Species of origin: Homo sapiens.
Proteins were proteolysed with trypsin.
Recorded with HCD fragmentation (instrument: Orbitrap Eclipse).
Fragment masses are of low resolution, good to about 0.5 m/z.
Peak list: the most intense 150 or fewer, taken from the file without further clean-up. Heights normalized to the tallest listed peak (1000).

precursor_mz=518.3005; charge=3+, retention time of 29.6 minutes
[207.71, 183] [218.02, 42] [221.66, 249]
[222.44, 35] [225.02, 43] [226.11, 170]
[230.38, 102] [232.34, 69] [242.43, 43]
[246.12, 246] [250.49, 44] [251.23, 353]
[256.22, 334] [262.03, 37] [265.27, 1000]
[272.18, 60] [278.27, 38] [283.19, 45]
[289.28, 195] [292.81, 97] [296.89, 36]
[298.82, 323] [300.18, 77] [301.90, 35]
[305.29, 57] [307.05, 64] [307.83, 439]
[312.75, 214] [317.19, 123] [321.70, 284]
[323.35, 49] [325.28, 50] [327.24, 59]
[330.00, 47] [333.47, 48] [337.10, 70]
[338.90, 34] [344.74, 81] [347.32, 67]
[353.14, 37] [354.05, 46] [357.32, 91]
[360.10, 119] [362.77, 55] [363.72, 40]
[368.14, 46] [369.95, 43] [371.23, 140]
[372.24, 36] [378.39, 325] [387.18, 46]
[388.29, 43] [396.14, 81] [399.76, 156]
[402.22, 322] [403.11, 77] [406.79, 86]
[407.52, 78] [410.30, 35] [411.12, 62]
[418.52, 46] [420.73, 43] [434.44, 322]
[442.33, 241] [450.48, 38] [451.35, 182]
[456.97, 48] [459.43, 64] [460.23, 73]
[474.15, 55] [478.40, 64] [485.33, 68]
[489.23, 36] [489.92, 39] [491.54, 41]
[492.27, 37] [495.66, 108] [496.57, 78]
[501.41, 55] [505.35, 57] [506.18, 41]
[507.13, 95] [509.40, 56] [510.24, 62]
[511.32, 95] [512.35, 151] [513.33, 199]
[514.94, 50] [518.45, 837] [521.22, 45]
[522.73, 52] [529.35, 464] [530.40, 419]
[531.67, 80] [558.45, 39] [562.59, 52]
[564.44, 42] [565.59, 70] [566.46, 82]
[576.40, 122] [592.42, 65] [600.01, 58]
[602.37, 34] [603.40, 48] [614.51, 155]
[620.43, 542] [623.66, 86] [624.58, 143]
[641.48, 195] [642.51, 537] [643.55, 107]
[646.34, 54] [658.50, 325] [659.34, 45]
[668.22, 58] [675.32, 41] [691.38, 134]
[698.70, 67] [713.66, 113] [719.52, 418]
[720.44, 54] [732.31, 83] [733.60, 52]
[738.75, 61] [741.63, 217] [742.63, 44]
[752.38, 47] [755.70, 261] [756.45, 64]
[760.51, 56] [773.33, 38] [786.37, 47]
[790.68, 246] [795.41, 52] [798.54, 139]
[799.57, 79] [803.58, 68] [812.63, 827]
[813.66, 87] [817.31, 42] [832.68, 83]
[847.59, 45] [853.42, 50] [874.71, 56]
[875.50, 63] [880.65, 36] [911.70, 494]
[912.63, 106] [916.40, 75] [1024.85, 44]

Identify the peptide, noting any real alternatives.
#1 [TMTpro]-HSLVGPQQLGGR	99%

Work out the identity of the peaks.
y2	232.34
b2^2+	265.27
y3	289.28
y7^2+	378.39
y4	402.22
y4 isotope	403.11
y8^2+	406.79
b1	442.33
b2-H2O	511.32
b2	529.35
b8^2+	576.40
a3	614.51
b3	642.51
b3 isotope	643.55
y6	658.50
y6 isotope	659.34
b4	741.63
b4 isotope	742.63
y7	755.70
b5	798.54
b5 isotope	799.57
y8	812.63
y8 isotope	813.66
y9	911.70
y9 isotope	912.63

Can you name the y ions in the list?
y2, y3, y4, y6, y7, y8 and y9.

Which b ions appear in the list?
b1, b2, b3, b4, b5 and b8.

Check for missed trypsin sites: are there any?
None.